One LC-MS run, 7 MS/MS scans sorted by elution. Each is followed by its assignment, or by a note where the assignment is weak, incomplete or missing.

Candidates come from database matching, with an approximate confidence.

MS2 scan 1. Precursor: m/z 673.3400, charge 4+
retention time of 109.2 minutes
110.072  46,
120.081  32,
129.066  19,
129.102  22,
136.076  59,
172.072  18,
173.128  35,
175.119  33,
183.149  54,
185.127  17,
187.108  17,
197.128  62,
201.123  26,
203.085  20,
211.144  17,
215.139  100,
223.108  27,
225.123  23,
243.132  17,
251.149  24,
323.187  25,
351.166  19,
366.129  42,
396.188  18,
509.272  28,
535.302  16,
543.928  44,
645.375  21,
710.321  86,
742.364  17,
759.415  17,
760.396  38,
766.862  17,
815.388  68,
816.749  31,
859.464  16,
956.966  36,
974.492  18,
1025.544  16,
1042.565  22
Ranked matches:
- EIGNLLHPSVPISNDEDVDNKVER at M+1 (highly likely, 90%)
Theoretical neutral mass: 2688.3355 Da
Bond coverage: 10 of 23
Ions assigned: 175.119 is y1, 323.187 is y5++, 760.396 is y6, 859.464 is y7, 974.492 is y8, 710.321 is y12++, 766.862 is y13++, 815.388 is y14++, 543.928 is y14+++, 956.966 is y17++, 243.132 is b2, 225.123 is b2-H2O, 396.188 is b4-H2O, 509.272 is b5-H2O, 759.415 is b7-H2O, 1042.565 is b10-H2O, 215.139 is a2, 172.072 is internal GN, 173.128 is internal IS-CO, 183.149 is internal PI-CO, 187.108 is internal SV, 197.128 is internal VP, 201.123 is internal IS, 211.144 is internal PI, 251.149 is internal LH, 110.072 is H immonium

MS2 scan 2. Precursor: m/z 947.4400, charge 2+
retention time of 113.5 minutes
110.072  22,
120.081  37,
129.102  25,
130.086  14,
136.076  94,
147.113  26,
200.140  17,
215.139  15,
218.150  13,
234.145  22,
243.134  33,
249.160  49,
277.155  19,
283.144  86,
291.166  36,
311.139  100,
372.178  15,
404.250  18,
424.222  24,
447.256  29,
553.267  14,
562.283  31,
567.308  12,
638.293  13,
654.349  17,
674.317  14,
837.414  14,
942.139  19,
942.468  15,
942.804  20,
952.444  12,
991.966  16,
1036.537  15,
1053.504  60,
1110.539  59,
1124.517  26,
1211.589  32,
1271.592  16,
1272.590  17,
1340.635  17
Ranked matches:
- YFLEETGPNSTSYLGSK at M+1 (highly likely, 90%)
Theoretical neutral mass: 1891.8840 Da
Bond coverage: 11 of 16
Ions assigned: 147.113 is y1, 234.145 is y2, 291.166 is y3, 404.250 is y4, 567.308 is y5, 654.349 is y6, 1110.539 is y11, 1211.589 is y12, 1340.635 is y13, 311.139 is b2, 424.222 is b3, 553.267 is b4, 129.102 is y1-H2O, 130.086 is y1-NH3, 283.144 is a2, 215.139 is internal LE-CO, 243.134 is internal LE, 249.160 is internal YL-CO, 277.155 is internal YL, 372.178 is internal LEE, 120.081 is F immonium, 136.076 is Y immonium

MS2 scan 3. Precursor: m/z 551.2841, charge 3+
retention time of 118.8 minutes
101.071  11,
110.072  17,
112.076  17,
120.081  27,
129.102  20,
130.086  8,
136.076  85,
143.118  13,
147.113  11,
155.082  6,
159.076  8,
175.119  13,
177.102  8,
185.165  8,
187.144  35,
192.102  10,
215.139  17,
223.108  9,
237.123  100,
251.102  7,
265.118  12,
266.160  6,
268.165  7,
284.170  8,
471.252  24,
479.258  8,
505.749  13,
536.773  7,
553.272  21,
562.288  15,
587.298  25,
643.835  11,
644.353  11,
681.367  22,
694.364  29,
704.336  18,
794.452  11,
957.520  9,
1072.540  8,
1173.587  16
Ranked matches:
- TYTLTDYLKNTYR (almost certain, 99%)
Theoretical neutral mass: 1650.8253 Da
Bond coverage: 9 of 12
Ions assigned: 175.119 is y1, 553.272 is y4, 681.367 is y5, 794.452 is y6, 957.520 is y7, 1072.540 is y8, 536.773 is y8++, 1173.587 is y9, 587.298 is y9++, 643.835 is y10++, 694.364 is y11++, 265.118 is b2, 562.288 is b5-H2O, 237.123 is a2, 187.144 is internal TL-CO, 215.139 is internal TL, 136.076 is Y immonium

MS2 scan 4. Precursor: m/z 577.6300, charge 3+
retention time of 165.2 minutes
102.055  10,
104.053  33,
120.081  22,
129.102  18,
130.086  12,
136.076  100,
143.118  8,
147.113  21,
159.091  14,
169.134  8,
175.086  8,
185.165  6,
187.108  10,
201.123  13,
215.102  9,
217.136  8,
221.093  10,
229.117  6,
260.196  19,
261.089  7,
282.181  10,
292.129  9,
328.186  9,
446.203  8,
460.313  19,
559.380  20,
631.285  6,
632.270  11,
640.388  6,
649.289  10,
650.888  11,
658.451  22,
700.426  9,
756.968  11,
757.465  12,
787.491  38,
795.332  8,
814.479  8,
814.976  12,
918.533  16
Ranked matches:
- YGAATANYMEVVSLLK at M+1 (highly likely, 85%)
- other (less likely, 15%)
Theoretical neutral mass: 1728.8757 Da
Bond coverage: 10 of 15
Ions assigned: 147.113 is y1, 260.196 is y2, 460.313 is y4, 559.380 is y5, 658.451 is y6, 787.491 is y7, 918.533 is y8, 221.093 is b2, 292.129 is b3, 649.289 is b7, 129.102 is y1-H2O, 130.086 is y1-NH3, 446.203 is b5-H2O, 631.285 is b7-H2O, 632.270 is b7-NH3, 795.332 is b8-NH3, 187.108 is internal VS, 201.123 is internal SL, 229.117 is internal EV, 261.089 is internal ME, 328.186 is internal EVV, 102.055 is E immonium, 104.053 is M immonium, 136.076 is Y immonium

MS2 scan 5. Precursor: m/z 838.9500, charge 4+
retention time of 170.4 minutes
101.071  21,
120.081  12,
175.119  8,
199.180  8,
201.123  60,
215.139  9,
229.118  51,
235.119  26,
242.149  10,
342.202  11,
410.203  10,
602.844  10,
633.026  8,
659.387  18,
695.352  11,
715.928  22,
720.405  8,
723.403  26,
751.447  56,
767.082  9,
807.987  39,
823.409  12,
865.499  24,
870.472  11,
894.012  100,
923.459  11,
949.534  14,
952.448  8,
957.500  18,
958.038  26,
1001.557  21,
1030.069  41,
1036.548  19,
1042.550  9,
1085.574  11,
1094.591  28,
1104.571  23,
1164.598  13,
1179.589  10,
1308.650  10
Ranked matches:
- DIIPHPSYLQEGSQGDIALLQLSRPITFSR at M+1 (highly likely, 90%)
Theoretical neutral mass: 3350.7623 Da
Bond coverage: 17 of 29
Ions assigned: 175.119 is y1, 720.405 is y6, 602.844 is y10++, 659.387 is y11++, 715.928 is y12++, 751.447 is y13++, 807.987 is y14++, 865.499 is y15++, 894.012 is y16++, 958.038 is y17++, 1001.557 is y18++, 1030.069 is y19++, 1094.591 is y20++, 229.118 is b2, 342.202 is b3, 923.459 is b8, 1036.548 is b9, 1164.598 is b10, 949.534 is y17-NH3++, 1085.574 is y20-H2O++, 201.123 is a2, 215.139 is internal IT, 235.119 is internal PH, 242.149 is internal LQ, 695.352 is internal PHPSYL, 101.071 is Q immonium, 120.081 is F immonium

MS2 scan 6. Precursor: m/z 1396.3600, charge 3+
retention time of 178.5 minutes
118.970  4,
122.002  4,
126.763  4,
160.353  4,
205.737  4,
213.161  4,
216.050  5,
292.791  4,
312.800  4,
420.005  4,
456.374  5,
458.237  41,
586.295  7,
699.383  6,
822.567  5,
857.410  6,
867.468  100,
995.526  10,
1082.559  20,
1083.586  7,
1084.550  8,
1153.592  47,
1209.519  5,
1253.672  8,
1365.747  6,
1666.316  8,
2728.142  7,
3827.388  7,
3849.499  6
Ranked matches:
- YTLSYTAGPQGSPLSDPDVQITGNNIMLVASQPALQGPER at M+1 (less likely, 25%)
- YTLSYTAGPQGSPLSDPDVQITGNN[+0.9840]IMLVASQPALQGPER (less likely, 15%)
- YTLSYTAGPQGSPLSDPDVQITGN[+0.9840]NIMLVASQPALQGPER (less likely, 10%)
- YTLSYTAGPQGSPLSDPDVQ[+0.9840]ITGNNIMLVASQPALQGPER (less likely, 5%)
- other (about even, 45%)
Ions assigned under the best match: 458.237 is y4, 586.295 is y5, 699.383 is y6, 867.468 is y8, 995.526 is y9, 1082.559 is y10, 1153.592 is y11, 1365.747 is y13, 857.410 is b8, 213.161 is internal LV

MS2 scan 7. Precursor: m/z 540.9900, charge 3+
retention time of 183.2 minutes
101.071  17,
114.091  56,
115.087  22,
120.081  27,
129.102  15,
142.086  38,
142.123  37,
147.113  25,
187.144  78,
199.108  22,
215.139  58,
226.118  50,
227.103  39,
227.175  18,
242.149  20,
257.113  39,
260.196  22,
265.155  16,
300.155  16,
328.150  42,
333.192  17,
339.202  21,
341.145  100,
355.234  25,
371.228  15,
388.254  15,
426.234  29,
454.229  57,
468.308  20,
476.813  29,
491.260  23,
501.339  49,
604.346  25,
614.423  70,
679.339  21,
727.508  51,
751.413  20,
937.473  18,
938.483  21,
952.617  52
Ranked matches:
- ITPEN[+0.9840]LPQILLQLK (almost certain, 98%)
Theoretical neutral mass: 1619.9498 Da
Bond coverage: 8 of 13
Ions assigned: 147.113 is y1, 260.196 is y2, 388.254 is y3, 501.339 is y4, 614.423 is y5, 727.508 is y6, 952.617 is y8, 476.813 is y8++, 215.139 is b2, 129.102 is y1-H2O, 371.228 is y3-NH3, 187.144 is a2, 328.150 is internal TPE, 339.202 is internal LPQ, 355.234 is internal QIL, 454.229 is internal N[+0.9840]LPQ, 101.071 is Q immonium

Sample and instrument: This sample is of Homo sapiens origin. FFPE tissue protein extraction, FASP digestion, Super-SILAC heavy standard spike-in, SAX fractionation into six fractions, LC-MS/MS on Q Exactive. Protein digestion was performed with trypsin. Which fragmentation method? HCD.